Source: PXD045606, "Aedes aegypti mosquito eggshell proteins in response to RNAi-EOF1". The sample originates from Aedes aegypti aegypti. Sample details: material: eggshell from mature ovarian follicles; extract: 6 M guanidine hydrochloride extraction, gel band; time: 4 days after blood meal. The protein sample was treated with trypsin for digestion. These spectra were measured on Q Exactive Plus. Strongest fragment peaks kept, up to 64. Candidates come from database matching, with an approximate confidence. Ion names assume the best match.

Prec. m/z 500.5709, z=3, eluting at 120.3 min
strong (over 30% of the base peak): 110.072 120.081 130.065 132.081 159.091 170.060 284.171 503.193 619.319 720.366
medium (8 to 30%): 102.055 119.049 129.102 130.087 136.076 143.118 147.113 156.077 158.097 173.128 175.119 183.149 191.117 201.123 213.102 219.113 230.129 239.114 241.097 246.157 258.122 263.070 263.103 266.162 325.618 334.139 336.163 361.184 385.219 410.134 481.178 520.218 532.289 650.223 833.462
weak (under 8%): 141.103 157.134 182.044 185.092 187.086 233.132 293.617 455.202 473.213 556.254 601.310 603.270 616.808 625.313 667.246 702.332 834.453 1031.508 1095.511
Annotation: 110.072 immonium H; 120.081 immonium F; 129.102 y1-18; 130.087 y1-17; 147.113 y1; 159.091 immonium W; 191.117 internal-AF-28; 219.113 internal-AF; 230.129 a2; 239.114 internal-TH; 258.122 b2; 263.070 internal-DM[Oxidation]; 263.103 internal-FD; 266.162 y2-18; 284.171 y2; 334.139 internal-AFD; 385.219 y3; 473.213 internal-SFTH; 481.178 internal-AFDM[Oxidation]; 520.218 b4; 532.289 y4; 601.310 y5-18; 619.319 y5; 720.366 y6; 1031.508 y9-64; 1095.511 y9
Match: WAFDM[Oxidation]ITSFTHK 0.99
Modifications: oxidation on M5
Elemental formula: C70H98N16O19S
Matched intensity: 56%
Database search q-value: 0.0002
Neutral mass: 1498.691 Da